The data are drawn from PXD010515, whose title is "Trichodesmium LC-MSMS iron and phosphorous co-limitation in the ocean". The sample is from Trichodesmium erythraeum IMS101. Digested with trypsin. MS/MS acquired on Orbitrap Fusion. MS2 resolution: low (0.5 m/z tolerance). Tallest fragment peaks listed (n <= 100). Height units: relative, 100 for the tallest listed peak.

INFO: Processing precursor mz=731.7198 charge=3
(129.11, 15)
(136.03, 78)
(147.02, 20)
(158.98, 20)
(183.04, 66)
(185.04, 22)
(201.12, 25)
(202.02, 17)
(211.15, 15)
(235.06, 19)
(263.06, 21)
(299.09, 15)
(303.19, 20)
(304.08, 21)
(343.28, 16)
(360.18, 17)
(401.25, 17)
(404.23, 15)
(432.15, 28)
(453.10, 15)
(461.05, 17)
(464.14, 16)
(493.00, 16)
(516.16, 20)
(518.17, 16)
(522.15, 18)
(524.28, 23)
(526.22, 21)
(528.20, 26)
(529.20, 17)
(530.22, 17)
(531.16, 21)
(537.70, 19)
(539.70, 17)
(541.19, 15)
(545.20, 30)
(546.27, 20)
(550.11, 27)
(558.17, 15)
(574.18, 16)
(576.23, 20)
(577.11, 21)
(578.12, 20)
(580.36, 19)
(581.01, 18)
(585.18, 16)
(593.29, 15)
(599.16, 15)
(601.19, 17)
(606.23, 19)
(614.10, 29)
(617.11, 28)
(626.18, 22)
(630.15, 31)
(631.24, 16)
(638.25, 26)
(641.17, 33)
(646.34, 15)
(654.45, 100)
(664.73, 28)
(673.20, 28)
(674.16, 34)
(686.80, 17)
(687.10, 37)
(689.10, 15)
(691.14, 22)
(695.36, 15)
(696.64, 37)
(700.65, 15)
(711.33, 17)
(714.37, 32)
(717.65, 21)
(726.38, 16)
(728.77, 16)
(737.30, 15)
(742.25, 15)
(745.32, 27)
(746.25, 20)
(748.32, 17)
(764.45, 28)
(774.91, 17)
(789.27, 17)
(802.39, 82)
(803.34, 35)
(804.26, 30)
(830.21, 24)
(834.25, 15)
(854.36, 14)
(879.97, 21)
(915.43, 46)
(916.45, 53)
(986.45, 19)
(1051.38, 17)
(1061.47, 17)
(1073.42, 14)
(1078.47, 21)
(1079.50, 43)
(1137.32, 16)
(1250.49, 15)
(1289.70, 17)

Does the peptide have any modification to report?
Yes, carbamidomethylation on C9.

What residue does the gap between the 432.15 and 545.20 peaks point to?
Observed difference: 113.05. Matching residue: leucine or isoleucine (L/I). Residue mass: 113.08.

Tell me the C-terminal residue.
Lysine, written K.

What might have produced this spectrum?
1. IDISASSAC[Carbamidomethyl]PIYIGTVIEGVK - 99%

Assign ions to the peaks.
147.02 → y1
303.19 → y3
432.15 → y4
545.20 → y5
745.32 → y7
802.39 → y8
915.43 → y9
1078.47 → y10
539.70 → y10^2+
674.16 → b7
558.17 → b11^2+
696.64 → b13^2+
528.20 → y5-NH3
136.03 → imm. Y
803.34 → y8 isotope

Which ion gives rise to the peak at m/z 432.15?
Peak m/z 432.15 -> y4: the last 4 residues (EGVK), charge 1+.